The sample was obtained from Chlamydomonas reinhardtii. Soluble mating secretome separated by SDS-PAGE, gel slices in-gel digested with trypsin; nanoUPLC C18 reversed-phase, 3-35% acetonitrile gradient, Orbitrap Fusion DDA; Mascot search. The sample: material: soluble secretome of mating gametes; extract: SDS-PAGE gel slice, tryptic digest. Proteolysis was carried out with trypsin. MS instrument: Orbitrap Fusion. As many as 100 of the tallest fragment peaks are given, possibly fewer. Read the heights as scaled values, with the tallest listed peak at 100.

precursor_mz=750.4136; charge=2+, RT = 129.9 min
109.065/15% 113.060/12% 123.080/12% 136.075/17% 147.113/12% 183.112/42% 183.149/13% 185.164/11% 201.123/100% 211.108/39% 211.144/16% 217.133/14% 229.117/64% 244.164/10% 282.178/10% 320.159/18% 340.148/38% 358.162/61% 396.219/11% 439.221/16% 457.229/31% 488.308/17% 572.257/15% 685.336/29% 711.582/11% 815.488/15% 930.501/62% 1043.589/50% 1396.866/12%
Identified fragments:
- 147.113: y1
- 201.123: a2
- 211.108: b2-H2O
- 229.117: b2
- 340.148: b3-H2O
- 358.162: b3
- 439.221: b4-H2O
- 457.229: b4
- 488.308: y4
- 685.336: b6
- 815.488: y7
- 930.501: y8
- 1043.589: y9
Interpretation: EVEVIDEVVEIVK (near certain, 99%)
Modified residues: none
Monoisotopic mass: 1498.8130 Da
Matched intensity: 69%
Cleavages seen: 7 of 12
Observed mass: 1498.813 Da
Order not shown by the fragments: E1-V2, E7-V9, E10-V12